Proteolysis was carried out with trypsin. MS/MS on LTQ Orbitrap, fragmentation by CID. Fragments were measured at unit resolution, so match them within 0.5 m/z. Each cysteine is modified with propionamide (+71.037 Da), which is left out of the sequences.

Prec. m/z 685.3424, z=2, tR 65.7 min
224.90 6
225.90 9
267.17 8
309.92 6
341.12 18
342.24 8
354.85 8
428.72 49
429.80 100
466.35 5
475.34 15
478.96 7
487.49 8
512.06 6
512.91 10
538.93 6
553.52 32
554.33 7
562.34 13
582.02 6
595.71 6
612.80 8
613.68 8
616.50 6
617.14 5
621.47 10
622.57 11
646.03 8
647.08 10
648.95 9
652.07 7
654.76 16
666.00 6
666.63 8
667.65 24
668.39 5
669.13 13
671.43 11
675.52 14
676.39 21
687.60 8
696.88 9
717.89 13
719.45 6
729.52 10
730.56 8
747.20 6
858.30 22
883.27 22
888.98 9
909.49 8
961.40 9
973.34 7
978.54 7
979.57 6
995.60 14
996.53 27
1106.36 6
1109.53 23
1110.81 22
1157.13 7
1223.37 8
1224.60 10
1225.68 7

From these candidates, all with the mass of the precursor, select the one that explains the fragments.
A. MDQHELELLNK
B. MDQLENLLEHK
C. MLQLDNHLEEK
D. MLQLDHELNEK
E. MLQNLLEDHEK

A

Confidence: firm
Peak identities:
487.49 y(4)+
616.50 y(5)+
729.52 y(6)+
858.30 y(7)+
429.80 y(7)++
995.60 y(8)+
562.34 y(9)++
512.06 b(4)+
883.27 b(7)+
996.53 b(8)+
1109.53 b(9)+
553.52 y(9)-H2O++
676.39 precursor-H2O++